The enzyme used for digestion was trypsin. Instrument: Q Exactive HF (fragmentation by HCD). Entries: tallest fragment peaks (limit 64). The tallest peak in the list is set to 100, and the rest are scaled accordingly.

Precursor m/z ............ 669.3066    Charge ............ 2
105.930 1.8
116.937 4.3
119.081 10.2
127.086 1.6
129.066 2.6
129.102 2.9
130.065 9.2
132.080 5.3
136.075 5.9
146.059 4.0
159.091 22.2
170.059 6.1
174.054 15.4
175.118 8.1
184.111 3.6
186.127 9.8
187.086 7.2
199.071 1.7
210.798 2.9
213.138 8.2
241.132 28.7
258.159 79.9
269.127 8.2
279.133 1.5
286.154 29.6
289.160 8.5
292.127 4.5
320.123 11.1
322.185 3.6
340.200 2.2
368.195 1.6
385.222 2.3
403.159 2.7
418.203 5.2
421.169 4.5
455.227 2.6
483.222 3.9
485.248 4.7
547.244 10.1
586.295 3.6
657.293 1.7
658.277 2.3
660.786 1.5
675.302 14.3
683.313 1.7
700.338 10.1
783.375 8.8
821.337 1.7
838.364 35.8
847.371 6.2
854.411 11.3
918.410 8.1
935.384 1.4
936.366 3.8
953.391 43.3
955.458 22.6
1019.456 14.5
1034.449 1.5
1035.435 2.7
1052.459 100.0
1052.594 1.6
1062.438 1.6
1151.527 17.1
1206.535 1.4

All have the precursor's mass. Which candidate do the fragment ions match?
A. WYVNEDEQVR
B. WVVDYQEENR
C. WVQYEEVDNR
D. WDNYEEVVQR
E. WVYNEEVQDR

Option B.

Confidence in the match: 99%
Ion assignments: imm(Y) (136.075); imm(W) (159.091); y1 (175.118); a2 (258.159); b2 (286.154); y2 (289.160); internal YQ (292.127); b3 (385.222); internal YQE-18 (403.159); y3 (418.203); internal YQE (421.169); y4 (547.244); y5-18 (657.293); y5-17 (658.277); p-17^2+ (660.786); y5 (675.302); y6-17 (821.337); y6 (838.364); y7-18 (935.384); y7-17 (936.366); y7 (953.391); y8-18 (1034.449); y8-17 (1035.435); y8 (1052.459); y9 (1151.527)